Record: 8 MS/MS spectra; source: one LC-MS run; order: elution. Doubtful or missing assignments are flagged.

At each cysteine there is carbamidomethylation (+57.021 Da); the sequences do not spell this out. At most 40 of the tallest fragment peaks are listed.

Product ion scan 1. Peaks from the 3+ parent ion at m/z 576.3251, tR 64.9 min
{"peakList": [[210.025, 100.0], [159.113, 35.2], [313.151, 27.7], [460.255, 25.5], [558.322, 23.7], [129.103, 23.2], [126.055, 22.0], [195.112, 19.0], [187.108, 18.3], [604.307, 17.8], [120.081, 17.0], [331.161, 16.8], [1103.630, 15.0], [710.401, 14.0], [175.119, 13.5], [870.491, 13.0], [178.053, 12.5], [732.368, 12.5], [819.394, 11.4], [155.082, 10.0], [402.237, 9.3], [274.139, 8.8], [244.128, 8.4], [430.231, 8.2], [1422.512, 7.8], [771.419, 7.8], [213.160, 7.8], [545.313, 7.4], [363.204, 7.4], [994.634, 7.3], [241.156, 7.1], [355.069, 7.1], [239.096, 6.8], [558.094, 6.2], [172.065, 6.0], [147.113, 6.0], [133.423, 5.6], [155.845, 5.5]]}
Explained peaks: 147.113 is y1+, 545.313 is y6+, 1103.630 is y12+, 187.108 is b2+, 274.139 is b3+, 331.161 is b4+, 430.231 is b5+, 129.103 is y1-H2O+, 313.151 is b4-H2O+, 159.113 is a2+, 402.237 is a5+, 244.128 is VSG internal, 363.204 is PPPA internal, 460.255 is PPPPA internal
Best candidate: SVSGVPPPPAPPVGGAGRK
ID confidence: 90%
Chemical formula: C77H127N23O22
Precursor mass error: +0.5 ppm
Bonds covered: 7 of 18
Likely also present: LQAHIHAVPGTATNASGAATAGER (4+, m/z 576.05): 175.119 is y1+, 604.307 is y6+, 732.368 is y8+, 819.394 is y9+, 870.491 is b8+

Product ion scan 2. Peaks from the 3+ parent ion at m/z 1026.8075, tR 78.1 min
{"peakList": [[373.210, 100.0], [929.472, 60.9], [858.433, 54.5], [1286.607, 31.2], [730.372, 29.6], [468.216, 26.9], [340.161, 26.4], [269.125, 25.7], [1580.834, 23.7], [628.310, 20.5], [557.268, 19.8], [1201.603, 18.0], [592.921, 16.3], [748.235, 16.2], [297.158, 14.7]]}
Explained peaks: 373.210 is y3+, 730.372 is y7+, 858.433 is y9+, 929.472 is y10+, 1286.607 is y13+, 557.268 is b8+, 628.310 is b9+, 340.161 is b5-H2O+, 468.216 is b7-H2O+
Best candidate: GAAASAGAAQGAGKESEQSYGNWAGAGATQPEK
ID confidence: 60%

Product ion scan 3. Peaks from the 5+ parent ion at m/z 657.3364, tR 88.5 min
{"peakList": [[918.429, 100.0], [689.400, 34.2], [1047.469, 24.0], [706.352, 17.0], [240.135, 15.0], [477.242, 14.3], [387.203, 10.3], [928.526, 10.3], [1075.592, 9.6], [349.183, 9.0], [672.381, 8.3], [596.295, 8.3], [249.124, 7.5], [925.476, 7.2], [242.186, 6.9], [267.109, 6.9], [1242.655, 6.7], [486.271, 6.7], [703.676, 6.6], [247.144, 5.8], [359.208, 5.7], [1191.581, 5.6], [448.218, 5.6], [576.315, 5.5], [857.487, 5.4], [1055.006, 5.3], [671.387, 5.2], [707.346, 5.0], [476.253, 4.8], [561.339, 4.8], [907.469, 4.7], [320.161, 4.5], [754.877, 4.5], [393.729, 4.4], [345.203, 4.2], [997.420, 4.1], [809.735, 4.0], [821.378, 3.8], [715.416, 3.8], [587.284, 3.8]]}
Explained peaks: 349.183 is y3+, 477.242 is y4+, 706.352 is y6+, 821.378 is y7+, 918.429 is y8+, 1047.469 is y9+, 1055.006 is y19++, 703.676 is y19+++, 242.186 is b2+, 561.339 is b5+, 689.400 is b6+, 345.203 is b6++, 393.729 is b7++, 857.487 is b8+, 928.526 is b9+, 1075.592 is b10+, 587.284 is y5-H2O+, 671.387 is b6-H2O+, 240.135 is PAA internal, 247.144 is FV internal, 249.124 is TF internal, 267.109 is HE internal, 320.161 is TFA internal, 387.203 is PAAF internal, 448.218 is TFAQ internal, 486.271 is PAAFV internal
Best candidate: IKTFAQPAAFVPPRVSESATHEPDTQQSSR
ID confidence: 90%
Chemical formula: C143H224N42O47
Precursor mass error: +0.8 ppm
Bonds covered: 14 of 29

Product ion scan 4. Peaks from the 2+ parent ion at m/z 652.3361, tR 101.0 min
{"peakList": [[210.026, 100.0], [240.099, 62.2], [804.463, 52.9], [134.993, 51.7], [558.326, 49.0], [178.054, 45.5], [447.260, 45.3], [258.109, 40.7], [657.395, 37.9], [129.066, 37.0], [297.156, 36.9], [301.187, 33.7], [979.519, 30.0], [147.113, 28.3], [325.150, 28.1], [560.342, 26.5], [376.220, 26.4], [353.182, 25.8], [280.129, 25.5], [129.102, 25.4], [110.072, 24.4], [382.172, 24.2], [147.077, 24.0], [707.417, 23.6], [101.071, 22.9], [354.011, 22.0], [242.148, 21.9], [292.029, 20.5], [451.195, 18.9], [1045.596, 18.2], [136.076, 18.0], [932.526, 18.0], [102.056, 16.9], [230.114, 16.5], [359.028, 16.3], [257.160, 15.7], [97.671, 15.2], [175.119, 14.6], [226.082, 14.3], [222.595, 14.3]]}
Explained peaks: 147.113 is y1+, 376.220 is y3+, 447.260 is y4+, 560.342 is y5+, 707.417 is y6+, 979.519 is y9+, 226.082 is b2+, 325.150 is b3+, 382.172 is b4+, 129.102 is y1-H2O+, 257.160 is y2-H2O+, 451.195 is b5-H2O+, 297.156 is a3+, 101.071 is immonium Q
Best candidate: (-17.03)-QNVGSQFLATQK
ID confidence: 99%
Chemical formula: C57H90N16O19
Precursor mass error: +0.6 ppm
Bonds covered: 8 of 11
Likely also present: EQLQFVGSIGPK (2+, m/z 651.86): 258.109 is b2+, 301.187 is y3+, 558.326 is y6+, 657.395 is y7+, 804.463 is y8+, 932.526 is y9+

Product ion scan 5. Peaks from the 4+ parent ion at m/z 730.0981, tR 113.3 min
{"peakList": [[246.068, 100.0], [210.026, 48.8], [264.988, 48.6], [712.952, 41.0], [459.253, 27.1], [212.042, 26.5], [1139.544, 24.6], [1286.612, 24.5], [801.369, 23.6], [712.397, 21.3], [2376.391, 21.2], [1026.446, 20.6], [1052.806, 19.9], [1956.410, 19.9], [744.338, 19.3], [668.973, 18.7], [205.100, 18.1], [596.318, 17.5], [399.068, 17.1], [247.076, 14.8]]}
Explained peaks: 459.253 is y4+, 596.318 is y5+, 1026.446 is y9+, 1139.544 is y10+, 1286.612 is y11+, 744.338 is b10+, 801.369 is b11+
Best candidate: GRGSGASGGGGSASSSLANLFLDEADHPNTK
ID confidence: 60%

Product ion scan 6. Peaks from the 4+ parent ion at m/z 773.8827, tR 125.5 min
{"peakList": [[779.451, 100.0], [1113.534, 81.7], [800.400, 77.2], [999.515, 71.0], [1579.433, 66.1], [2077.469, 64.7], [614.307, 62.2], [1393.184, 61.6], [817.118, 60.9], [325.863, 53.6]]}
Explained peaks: 614.307 is y5+, 800.400 is y7+, 999.515 is y9+, 1113.534 is b12+
Best candidate: GTGAAM(+15.99)HSIASLIVSTAYSSTAAQSVTNHSR
ID confidence: 60%

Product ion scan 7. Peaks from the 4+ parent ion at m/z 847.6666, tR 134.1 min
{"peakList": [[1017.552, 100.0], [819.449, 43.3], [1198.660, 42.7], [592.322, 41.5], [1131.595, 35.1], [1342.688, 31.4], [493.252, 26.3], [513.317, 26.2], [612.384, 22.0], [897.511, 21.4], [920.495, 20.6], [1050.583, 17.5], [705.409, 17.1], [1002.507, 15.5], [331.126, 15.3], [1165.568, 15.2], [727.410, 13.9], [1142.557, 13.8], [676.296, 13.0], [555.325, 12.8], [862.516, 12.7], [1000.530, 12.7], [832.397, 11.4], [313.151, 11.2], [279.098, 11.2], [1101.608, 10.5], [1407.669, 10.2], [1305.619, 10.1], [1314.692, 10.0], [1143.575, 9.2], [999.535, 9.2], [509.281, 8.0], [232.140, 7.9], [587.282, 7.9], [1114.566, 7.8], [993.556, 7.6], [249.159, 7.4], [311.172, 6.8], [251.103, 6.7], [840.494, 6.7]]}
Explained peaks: 232.140 is y2+, 493.252 is y4+, 592.322 is y5+, 705.409 is y6+, 819.449 is y7+, 920.495 is y8+, 1017.552 is y9+, 509.281 is y9++, 1131.595 is y10+, 331.126 is b3+, 1305.619 is b12+, 999.535 is y9-H2O+, 1000.530 is y9-NH3+, 1114.566 is y10-NH3+, 251.103 is SY internal, 279.098 is YD internal, 311.172 is PVN internal, 313.151 is NPT internal, 676.296 is PVNSYD internal
Best candidate: TNDSGVNQYGLRPVNSYDYLNPTNLVNFGR
ID confidence: 90%
Chemical formula: C148H223N43O49
Precursor mass error: +2.7 ppm
Bonds covered: 10 of 29
Likely also present: RPSLTPPLMGYEPGFGLDVPQLR (3+, m/z 847.45): 513.317 is y4+, 555.325 is b5+, 612.384 is y5+, 727.410 is y6+, 840.494 is y7+, 862.516 is b8+, 897.511 is y8+, 993.556 is b9+, 1050.583 is b10+, 1101.608 is y10+, 1198.660 is y11+, 1342.688 is b12+

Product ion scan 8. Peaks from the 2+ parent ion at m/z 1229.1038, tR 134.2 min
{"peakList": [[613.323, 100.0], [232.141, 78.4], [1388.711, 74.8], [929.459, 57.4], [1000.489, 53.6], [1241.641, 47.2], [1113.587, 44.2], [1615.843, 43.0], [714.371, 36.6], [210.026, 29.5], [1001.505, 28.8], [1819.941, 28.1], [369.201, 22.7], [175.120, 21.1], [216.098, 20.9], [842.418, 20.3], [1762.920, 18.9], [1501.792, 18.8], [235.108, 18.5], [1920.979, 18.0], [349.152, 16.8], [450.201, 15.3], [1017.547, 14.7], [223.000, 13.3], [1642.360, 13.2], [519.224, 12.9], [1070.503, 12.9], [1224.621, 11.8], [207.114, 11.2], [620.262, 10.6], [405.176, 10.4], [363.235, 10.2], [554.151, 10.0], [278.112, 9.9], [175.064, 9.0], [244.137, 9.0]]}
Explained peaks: 175.120 is y1+, 232.141 is y2+, 369.201 is y3+, 613.323 is y5+, 714.371 is y6+, 929.459 is y8+, 1000.489 is y9+, 1113.587 is y10+, 1241.641 is y11+, 1388.711 is y12+, 1501.792 is y13+, 1615.843 is y14+, 1762.920 is y15+, 1819.941 is y16+, 1920.979 is y17+, 235.108 is b2+, 349.152 is b3+, 450.201 is b4+, 1224.621 is y11-NH3+, 519.224 is b5-H2O+, 620.262 is b6-H2O+, 207.114 is a2+, 216.098 is NT internal, 278.112 is YN internal
Best candidate: AYNTSTGFNIFQLASQTPFHGR
ID confidence: 99%
Chemical formula: C111H161N31O33
Precursor mass error: +2.3 ppm
Bonds covered: 18 of 21

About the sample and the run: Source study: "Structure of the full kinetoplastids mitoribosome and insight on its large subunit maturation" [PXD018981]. Organisms in this study: Leishmania tarentolae and Trypanosoma cruzi cruzi. Cryo-EM study of mitoribosomes purified from the kinetoplastid parasites Leishmania tarentolae and Trypanosoma cruzi. Proteomics of the purified mitoribosome samples identifies their protein composition. The two species are analysed separately, without a treatment comparison. Enzyme used for proteolysis: trypsin. Spectra from Q Exactive.